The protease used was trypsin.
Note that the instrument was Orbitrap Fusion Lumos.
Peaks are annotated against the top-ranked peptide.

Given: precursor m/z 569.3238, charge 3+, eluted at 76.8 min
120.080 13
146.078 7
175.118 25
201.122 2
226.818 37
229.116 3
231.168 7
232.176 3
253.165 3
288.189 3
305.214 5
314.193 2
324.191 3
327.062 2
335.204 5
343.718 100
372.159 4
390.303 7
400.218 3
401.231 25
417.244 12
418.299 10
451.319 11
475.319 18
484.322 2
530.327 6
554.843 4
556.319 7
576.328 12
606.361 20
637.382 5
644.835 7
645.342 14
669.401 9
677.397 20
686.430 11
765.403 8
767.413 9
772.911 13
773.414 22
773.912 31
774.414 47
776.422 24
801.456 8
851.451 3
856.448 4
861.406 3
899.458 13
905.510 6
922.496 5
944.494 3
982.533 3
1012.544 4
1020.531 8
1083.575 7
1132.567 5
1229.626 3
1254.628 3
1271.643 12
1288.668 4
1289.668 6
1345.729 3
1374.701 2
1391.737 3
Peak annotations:
175.118  y1
201.122  ID-CO internal
229.116  ID internal
305.214  intact tag
335.204  y5-NH3^2
343.718  y5^2
390.303  a1
400.218  y3-NH3
401.231  y6^2
417.244  y3
418.299  b1
475.319  b2
556.319  y4-NH3
606.361  b3
644.835  y11^2
669.401  y5-NH3
677.397  b4
686.430  y5
801.456  y6
899.458  y7-NH3
905.510  b6
1012.544  y8-NH3
1020.531  b7
1083.575  y9-NH3
1271.643  y11-NH3
1288.668  y11
1289.668  y11 iso1
Sequence: [+304.2071]-IGMAIDDLRLER
Confidence: confident
Also possible: -
Molecular formula: C67[13C]7H129N19[15N]2O22S
Calculated monoisotopic mass: 1704.9517 Da
Mass error: -1.3 ppm
Share of listed intensity explained: 52%
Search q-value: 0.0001
Measured neutral mass: 1704.950 Da